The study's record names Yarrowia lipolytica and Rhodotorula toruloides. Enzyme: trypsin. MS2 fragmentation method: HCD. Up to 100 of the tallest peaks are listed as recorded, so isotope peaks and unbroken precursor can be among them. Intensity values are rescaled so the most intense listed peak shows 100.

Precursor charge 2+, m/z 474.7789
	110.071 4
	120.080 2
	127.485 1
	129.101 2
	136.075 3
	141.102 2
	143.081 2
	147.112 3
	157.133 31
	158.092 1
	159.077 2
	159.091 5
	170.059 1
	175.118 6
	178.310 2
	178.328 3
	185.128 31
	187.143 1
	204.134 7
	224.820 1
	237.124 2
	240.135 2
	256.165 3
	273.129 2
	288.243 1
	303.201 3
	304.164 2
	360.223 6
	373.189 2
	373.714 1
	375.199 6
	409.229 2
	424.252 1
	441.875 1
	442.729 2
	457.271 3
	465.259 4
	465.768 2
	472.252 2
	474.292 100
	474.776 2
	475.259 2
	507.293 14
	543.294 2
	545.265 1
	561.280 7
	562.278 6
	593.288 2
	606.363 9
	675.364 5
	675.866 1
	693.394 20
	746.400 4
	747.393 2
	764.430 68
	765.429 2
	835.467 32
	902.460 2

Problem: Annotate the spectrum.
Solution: 147.11 is y_1+, 204.13 is y_2+, 303.20 is y_3+, 360.22 is y_4+, 507.29 is y_5+, 606.36 is y_6+, 693.39 is y_7+, 764.43 is y_8+, 835.47 is y_9+, 185.13 is b_2+, 256.17 is b_3+, 129.10 is y_1-H2O+, 373.71 is y_8-H2O++, 409.23 is y_9-H2O++, 424.25 is b_5-H2O+, 157.13 is a_2+, 474.78 is p++, 143.08 is AA internal, 159.08 is AS internal, 304.16 is VFG internal, 120.08 is F immonium, 765.43 is y_8+ isotope

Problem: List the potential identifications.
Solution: LAASVFGVGK
Estimated confidence: confident

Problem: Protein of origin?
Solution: 60S ribosomal protein l19 (Rt10032_c01g0106, A0A511K6X1, Rhodotorula toruloides), residues 10 to 19; it is shared, with other genes numbering 2.